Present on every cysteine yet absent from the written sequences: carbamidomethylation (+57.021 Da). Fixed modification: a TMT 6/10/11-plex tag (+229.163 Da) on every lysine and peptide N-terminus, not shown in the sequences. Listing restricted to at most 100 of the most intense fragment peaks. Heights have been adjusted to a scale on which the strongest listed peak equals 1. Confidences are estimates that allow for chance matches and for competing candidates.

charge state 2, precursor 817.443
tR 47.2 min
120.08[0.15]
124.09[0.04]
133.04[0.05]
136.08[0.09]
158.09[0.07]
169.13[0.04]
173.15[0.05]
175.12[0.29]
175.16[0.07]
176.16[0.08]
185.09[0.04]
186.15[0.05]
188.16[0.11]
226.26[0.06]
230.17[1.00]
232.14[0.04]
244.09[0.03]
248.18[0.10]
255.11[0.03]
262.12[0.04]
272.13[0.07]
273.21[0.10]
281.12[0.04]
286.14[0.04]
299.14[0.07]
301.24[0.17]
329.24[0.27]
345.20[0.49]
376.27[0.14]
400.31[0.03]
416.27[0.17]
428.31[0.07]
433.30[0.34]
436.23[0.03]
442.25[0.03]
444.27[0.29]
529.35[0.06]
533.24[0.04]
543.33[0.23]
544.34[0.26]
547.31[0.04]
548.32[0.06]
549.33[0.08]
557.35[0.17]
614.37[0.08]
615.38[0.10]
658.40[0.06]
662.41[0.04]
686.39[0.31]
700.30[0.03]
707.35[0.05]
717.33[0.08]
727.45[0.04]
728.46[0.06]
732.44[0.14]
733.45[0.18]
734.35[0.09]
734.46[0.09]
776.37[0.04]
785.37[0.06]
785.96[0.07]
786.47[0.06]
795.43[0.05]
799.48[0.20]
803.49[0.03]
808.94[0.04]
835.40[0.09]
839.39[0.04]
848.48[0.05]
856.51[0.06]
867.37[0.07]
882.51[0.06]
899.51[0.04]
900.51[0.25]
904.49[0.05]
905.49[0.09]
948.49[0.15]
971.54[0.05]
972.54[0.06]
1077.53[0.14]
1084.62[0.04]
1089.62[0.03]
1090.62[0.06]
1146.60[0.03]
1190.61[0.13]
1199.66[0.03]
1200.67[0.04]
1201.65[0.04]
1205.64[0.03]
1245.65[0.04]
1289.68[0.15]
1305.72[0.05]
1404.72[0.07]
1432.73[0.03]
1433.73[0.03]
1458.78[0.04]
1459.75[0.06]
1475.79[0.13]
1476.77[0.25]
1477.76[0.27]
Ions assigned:
175.12 → y1+ +R
436.23 → y3+ +FN
734.35 → y6+ +PSN
835.40 → y7+ +T
948.49 → y8+ +L
1077.53 → y9+ +E
1190.61 → y10+ +I
1289.68 → y11+ +V
345.20 → b1+ +D
444.27 → b2+ +V
557.35 → b3+ +I
686.39 → b4+ +E
799.48 → b5+ +L
900.51 → b6+ +T
1084.62 → b8+ +PS
1459.75 → b11+ +NFN
158.09 → y1-NH3+
272.13 → y2-NH3+
533.24 → y4-NH3+
717.33 → y6-NH3+
882.51 → b6-H2O+
416.27 → a2+
529.35 → a3+
281.12 → int. PSN-H2O
286.14 → int. TPS
299.14 → int. PSN
120.08 → imm. F
230.17 → cleaved tag
Proposed peptide: DVIELTPSNFNR
Probability: 0.99
Mods: only the fixed ones
Elemental formula: C69[13C]4H117N18[15N]O23
Matched intensity: 46%
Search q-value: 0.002
From protein: Protein disulfide-isomerase A6 (PDIA6, Q15084)
Stretches of unproven order: P7-S8, F10-N11

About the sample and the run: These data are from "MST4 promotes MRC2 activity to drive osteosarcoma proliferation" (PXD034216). Source species: Homo sapiens. Sample conditions: strain: SaOS-2; material: osteosarcoma cells; tmt mix: MST4 overexpression and empty vector control, three replicates each. Enzymatic digestion was performed using trypsin. Instrument and fragmentation method: Orbitrap Fusion, HCD.